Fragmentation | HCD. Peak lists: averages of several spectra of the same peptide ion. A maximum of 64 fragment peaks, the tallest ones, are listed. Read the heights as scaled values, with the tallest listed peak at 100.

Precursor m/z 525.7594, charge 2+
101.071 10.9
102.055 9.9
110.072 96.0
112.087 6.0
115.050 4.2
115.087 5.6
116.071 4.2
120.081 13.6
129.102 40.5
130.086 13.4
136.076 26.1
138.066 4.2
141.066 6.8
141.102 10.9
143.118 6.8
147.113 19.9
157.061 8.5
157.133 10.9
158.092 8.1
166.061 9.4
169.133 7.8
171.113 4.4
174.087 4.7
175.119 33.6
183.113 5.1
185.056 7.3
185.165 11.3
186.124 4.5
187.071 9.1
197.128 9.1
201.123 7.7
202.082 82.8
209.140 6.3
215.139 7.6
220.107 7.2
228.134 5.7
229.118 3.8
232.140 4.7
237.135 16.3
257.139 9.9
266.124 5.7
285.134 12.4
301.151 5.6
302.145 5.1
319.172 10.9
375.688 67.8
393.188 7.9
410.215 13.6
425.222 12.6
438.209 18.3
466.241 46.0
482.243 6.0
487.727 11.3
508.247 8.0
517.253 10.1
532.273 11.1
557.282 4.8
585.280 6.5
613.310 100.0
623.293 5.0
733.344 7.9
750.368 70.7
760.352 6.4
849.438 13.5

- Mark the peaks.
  {"y1": 175.119, "y2": 232.140, "y3": 319.172, "y4": 466.241, "y5": 613.310, "y6": 750.368, "y6 2+": 375.688, "y7": 849.438, "y7 2+": 425.222, "y8 2+": 482.243, "b2": 202.082, "b3": 301.151, "b4": 438.209, "b5": 585.280, "y1-NH3": 158.092, "y3-NH3": 302.145, "y6-NH3": 733.344, "b2-NH3": 185.056, "a2": 174.087, "a4": 410.215, "a5": 557.282, "int(VH-CO)": 209.140, "int(VH)": 237.135, "int(HF-CO)": 257.139, "int(HF)": 285.134, "imm. H": 110.072, "imm. R-NH3": 112.087, "imm. F": 120.081}

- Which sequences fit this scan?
  SNVHFFSGR
Probability correct: 0.99

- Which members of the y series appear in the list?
  y1, y2, y3, y4, y5, y6, y7 and y8.

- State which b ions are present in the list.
  b2, b3, b4 and b5.